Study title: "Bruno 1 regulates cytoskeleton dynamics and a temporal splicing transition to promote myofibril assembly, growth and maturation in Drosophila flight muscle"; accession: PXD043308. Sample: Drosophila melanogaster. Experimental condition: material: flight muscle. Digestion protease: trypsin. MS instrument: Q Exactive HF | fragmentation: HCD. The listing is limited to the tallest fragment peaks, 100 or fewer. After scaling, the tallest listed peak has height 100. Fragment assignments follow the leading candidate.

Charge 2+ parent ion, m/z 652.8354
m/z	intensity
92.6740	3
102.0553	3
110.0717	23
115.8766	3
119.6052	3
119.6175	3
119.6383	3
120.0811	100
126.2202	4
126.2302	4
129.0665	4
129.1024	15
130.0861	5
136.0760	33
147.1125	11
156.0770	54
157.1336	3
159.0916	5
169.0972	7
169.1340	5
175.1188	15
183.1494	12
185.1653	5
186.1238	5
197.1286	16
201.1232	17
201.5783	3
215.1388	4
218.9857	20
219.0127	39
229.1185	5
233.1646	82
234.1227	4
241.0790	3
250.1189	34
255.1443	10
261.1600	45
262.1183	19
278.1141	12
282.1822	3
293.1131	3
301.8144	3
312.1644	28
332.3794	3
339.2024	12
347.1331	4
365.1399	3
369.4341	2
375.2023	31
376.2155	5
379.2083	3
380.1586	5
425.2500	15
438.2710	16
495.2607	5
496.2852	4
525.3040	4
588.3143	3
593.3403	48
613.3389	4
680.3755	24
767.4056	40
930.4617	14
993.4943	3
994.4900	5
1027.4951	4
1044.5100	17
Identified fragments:
120.0811 imm. F
233.1646 a2
156.0770 y1
593.3403 y6
261.1600 b2
767.4056 y8
250.1189 internal NY-CO
136.0760 imm. Y
375.2023 b3
312.1644 y3
680.3755 y7
110.0717 imm. H
262.1183 internal FN
1044.5100 y10
438.2710 internal PALGV
425.2500 y4
930.4617 y9
278.1141 internal NY
339.2024 internal PALG
255.1443 y2
169.0972 internal PA
496.2852 y5
234.1227 internal FN-CO
1027.4951 y10-NH3
993.4943 b9
282.1822 internal PAL
Ranked matches:
#1 LFNYSSPALGVH | 0.99
Mods: none
Chemical formula: C61H89N15O17
Calculated mass: 1303.6561 Da
Error: +0.1 ppm
Share of listed intensity explained: 72%
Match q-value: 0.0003
Order not shown by the fragments: L1-F2